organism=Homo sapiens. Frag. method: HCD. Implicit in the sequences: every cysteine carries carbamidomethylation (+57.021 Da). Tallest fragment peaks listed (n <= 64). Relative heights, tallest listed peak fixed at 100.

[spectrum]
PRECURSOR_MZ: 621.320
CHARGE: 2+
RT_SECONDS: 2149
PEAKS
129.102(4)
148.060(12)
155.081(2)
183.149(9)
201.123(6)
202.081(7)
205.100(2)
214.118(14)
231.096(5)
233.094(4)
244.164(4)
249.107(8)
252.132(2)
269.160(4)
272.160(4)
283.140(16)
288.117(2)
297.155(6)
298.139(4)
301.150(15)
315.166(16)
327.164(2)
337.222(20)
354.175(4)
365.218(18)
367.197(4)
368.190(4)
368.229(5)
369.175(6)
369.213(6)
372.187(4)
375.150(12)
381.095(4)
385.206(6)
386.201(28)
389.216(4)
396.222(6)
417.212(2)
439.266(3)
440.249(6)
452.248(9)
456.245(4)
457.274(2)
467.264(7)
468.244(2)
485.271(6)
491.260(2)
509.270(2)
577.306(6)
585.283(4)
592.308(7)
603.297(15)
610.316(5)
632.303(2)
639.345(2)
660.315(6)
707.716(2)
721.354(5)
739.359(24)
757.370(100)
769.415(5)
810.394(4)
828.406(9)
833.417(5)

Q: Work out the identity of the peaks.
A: y1 +E (148.060), y2 +T (249.107), y6 (603.297), y7 +G (660.315), y8 +P (757.370), y9 +A (828.406), b2 +VN (214.118), b3 +S (301.150), b5 +LA (485.271), b7 +PG (639.345), y2-H2O (231.096), y3-H2O (288.117), y4-H2O (375.150), y6-H2O (585.283), y8-H2O (739.359), y9-H2O (810.394), b3-H2O (283.140), b4-H2O (396.222), b5-H2O (467.264), b5-NH3 (468.244), a5 (457.274), PG internal (155.081), SL internal (201.123), NS internal (202.081), PGP internal (252.132), SLA internal (272.160), NSL-H2O internal (297.155), NSL internal (315.166), PGPI internal (365.218), SLAP internal (369.213), NSLA internal (386.201), PGPIS internal (452.248), PISGT internal (456.245), PGPISG internal (509.270)

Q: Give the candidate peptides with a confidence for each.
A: VNSLAPGPISGTE (prob. 99%)

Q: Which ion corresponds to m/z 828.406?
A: Ion: y9. m/z: 828.406. Corresponds to the last 9 residues (APGPISGTE), charge 1+.

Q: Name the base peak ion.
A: m/z 757.370 is due to y8, that is, the last 8 residues (PGPISGTE), charge 1+.